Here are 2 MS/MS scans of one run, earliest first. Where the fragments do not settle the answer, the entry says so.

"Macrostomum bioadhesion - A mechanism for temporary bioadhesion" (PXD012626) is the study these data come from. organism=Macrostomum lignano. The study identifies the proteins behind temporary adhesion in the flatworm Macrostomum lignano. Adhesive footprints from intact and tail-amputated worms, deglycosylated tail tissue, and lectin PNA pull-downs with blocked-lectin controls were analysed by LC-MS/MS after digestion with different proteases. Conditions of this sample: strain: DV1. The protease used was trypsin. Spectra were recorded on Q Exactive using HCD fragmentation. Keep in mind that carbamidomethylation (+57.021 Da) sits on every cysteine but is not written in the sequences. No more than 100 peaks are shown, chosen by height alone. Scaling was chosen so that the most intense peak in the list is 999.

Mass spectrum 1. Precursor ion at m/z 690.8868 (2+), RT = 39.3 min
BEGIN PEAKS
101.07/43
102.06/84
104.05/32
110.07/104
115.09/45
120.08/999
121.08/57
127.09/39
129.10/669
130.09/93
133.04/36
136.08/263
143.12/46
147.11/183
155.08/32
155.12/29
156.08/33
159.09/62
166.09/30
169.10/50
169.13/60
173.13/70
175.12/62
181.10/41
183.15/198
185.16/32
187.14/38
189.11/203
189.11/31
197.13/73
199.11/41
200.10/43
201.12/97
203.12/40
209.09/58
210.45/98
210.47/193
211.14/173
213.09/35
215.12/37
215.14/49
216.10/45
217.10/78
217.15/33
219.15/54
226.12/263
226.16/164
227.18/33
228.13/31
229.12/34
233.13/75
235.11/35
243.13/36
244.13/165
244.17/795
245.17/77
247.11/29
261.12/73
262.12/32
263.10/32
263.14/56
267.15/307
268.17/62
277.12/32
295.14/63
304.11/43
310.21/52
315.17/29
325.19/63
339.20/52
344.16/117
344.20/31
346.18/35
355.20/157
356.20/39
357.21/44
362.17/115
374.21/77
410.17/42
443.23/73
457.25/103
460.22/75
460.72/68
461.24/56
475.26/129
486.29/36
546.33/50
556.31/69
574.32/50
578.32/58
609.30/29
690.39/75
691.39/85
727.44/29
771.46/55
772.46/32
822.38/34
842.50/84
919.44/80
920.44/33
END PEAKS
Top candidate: FFDKAATLLEPK isolated at M+1 - 0.99
Bond coverage: 7 of 11; Neutral mass: 1379.759 Da (M+1 peak)
Assigned peaks:
y1: 147.11
y2: 244.17
y4: 486.29
y7: 771.46
y8: 842.50
b2: 295.14
b3: 410.17
b5: 609.30
y1-H2O: 129.10
y1-NH3: 130.09
y2-H2O: 226.16
y3-H2O: 355.20
a2: 267.15
int(AAT-H2O): 226.12
int(AAT): 244.13
int(DKA): 315.17
int(AATL): 357.21
imm. E: 102.06
imm. F: 120.08
imm. F M+1: 121.08
y2 M+1: 245.17
y3-H2O M+1: 356.20
y7 M+1: 772.46

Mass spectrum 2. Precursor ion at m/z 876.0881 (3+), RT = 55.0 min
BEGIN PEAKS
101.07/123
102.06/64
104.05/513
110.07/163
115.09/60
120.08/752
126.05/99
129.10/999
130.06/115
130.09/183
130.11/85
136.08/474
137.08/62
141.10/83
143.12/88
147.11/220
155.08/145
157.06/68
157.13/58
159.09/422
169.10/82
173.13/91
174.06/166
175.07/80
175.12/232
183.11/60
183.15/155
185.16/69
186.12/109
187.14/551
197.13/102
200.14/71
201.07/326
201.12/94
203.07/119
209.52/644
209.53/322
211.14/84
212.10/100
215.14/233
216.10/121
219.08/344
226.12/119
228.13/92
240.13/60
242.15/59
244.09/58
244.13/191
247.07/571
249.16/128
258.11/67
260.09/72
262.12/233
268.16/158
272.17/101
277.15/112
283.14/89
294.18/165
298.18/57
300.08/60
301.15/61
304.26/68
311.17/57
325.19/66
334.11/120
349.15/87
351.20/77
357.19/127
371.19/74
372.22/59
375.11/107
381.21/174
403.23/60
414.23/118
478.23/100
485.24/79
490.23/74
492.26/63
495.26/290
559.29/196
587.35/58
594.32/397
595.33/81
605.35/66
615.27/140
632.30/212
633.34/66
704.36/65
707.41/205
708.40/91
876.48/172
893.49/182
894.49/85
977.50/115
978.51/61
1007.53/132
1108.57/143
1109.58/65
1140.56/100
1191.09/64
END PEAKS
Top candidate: MDSDGN(+0.98)GKIDKNELTNWIVNSFK - 0.65; MDSDGNGKIDKN(+0.98)ELTNWIVNSFK - 0.25
Taxon: Macrostomum lignano; Neutral mass: 2625.242 Da
Assigned peaks (first sequence):
y1: 147.11
y2: 294.18
y3: 381.21
y4: 495.26
y5: 594.32
y6: 707.41
y7: 893.49
y8: 1007.53
y9: 1108.57
b2: 247.07
b3: 334.11
y1-H2O: 129.10
y1-NH3: 130.09
y2-NH3: 277.15
y4-NH3: 478.23
a2: 219.08
int(SDG): 260.09
int(N(+0.98)GK): 301.15
int(NSF): 349.15
int(DSDG): 375.11
int(N(+0.98)GKI): 414.23
imm. E: 102.06
imm. M: 104.05
imm. F: 120.08
imm. W: 159.09
y1-H2O M+1: 130.11
y5 M+1: 595.33
y7 M+1: 894.49
y9 M+1: 1109.58